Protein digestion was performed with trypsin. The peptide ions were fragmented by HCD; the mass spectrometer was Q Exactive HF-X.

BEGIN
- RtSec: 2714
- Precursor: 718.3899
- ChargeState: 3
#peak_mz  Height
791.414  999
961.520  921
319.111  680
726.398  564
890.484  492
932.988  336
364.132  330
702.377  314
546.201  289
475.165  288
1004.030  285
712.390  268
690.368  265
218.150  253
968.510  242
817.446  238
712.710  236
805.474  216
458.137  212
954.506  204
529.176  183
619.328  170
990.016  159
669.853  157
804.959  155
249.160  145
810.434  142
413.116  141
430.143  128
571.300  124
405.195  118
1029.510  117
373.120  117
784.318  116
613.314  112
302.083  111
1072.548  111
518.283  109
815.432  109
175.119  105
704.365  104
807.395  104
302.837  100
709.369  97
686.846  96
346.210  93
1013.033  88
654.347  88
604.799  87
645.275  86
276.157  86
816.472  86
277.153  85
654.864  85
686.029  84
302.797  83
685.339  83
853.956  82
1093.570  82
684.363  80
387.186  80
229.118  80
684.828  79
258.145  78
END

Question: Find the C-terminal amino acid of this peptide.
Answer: Lysine, symbol K.

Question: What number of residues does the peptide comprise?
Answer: 21 amino acid residues.

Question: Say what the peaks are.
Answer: [(218.150, "y2"), (346.210, "y4"), (702.377, "y8"), (571.300, "b4"), (613.314, "b11^2"), (669.853, "b12^2"), (726.398, "b13^2"), (810.434, "b15^2"), (853.956, "b16^2"), (932.988, "b18^2"), (968.510, "b19^2"), (1004.030, "b20^2"), (684.363, "y8-H2O"), (1093.570, "b10-H2O"), (604.799, "b11-NH3^2"), (712.390, "precursor-H2O^3"), (712.710, "precursor-NH3^3")]

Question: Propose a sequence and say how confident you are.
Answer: LWRDGRGAAQNIIPASTGAAK (high, 99%)